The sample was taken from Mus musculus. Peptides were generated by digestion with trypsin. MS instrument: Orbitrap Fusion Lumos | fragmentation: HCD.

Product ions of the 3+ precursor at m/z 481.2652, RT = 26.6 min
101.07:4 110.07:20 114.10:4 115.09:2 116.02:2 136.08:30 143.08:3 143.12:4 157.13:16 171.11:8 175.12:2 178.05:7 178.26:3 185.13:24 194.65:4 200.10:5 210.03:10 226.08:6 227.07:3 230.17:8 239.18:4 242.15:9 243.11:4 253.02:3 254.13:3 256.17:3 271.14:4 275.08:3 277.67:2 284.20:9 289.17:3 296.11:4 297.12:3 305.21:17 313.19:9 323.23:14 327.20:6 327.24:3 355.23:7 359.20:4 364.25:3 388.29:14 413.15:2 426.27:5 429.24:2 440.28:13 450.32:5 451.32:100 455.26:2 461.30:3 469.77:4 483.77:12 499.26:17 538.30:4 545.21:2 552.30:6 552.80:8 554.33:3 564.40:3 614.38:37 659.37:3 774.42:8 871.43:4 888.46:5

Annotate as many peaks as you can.
Q immonium at 101.07; internal AA-CO at 115.09; Y immonium at 136.08; internal AA at 143.08; internal AV-CO at 143.12; a2 at 157.13; internal AV at 171.11; b2 at 185.13; internal AQ at 200.10; internal AVA at 242.15; internal QN at 243.11; internal NC[Carbamidomethyl] at 275.08; b3 at 284.20; tag ion at 305.21; internal AVAA at 313.19; a4 at 327.24; b4 at 355.23; b5 at 426.27; y1 at 451.32; b6 at 554.33; y2 at 614.38; y3 at 774.42; y4-NH3 at 871.43; y4 at 888.46

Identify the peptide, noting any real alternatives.
IAVAAQNC[Carbamidomethyl]YK[TMTpro] - almost certain

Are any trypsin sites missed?
The peptide contains none.

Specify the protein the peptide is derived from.
Triosephosphate isomerase (Tpi1, P17751), residues 60 to 69.

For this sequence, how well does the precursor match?
The deviation from the calculated m/z of 481.2646 is +1.2 ppm.